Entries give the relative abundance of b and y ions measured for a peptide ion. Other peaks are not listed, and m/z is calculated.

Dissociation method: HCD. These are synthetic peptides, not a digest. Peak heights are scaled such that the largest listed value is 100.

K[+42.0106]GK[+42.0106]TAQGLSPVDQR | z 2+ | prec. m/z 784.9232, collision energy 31
	175.119  11 y1
	228.134  14 b2
	303.178  72 y2
	398.240  100 b3
	418.204  24 y3
	499.287  24 b4
	570.325  11 b5
	614.326  80 y5
	698.383  14 b6
	701.358  71 y6
	755.405  4 b7
	814.442  18 y7
	868.489  5 b8
	871.463  96 y8
	955.521  5 b9
	999.522  53 y9
	1070.559  63 y10
	1171.607  68 y11
	1341.712  9 y12
	1398.734  19 y13

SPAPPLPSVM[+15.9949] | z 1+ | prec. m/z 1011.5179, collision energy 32
	166.053  4 y1
	185.092  5 b2
	256.129  4 b3
	265.122  8 y2
	352.154  3 y3
	353.182  11 b4
	449.206  74 y4
	450.235  6 b5
	562.291  3 y5
	563.319  35 b6
	659.343  7 y6
	660.372  3 b7
	747.404  3 b8
	756.396  100 y7
	827.433  6 y8
	846.472  8 b9
	924.486  2 y9

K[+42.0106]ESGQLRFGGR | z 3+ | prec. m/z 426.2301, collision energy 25
	300.155  7 b2
	387.187  1 b3
	417.241  1 y7^2+
	436.230  1 y4
	445.751  8 y8^2+
	489.267  100 y9^2+
	553.789  46 y10^2+

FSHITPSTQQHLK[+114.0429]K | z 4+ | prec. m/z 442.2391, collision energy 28
	147.113  29 y1
	235.108  13 b2
	293.653  22 b5^2+
	342.179  9 b6^2+
	372.167  27 b3
	385.695  6 b7^2+
	389.251  18 y2
	394.219  42 y9^3+
	448.259  7 y6^2+
	485.251  19 b4
	498.783  22 y7^2+
	502.335  22 y3
	540.294  30 y13^3+
	542.299  44 y8^2+
	586.298  19 b5
	590.825  100 y9^2+
	639.394  17 y4
	641.349  14 y10^2+
	767.452  9 y5
	996.559  6 y7

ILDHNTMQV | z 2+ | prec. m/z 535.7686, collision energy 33
	118.086  36 y1
	227.175  10 b2
	246.145  20 y2
	297.156  2 b5^2+
	342.202  1 b3
	347.680  14 b6^2+
	377.185  2 y3
	413.200  1 b7^2+
	479.261  17 b4
	593.304  28 b5
	694.352  100 b6
	729.335  4 y6
	825.392  52 b7
	844.362  4 y7
	953.451  16 b8
	957.446  2 y8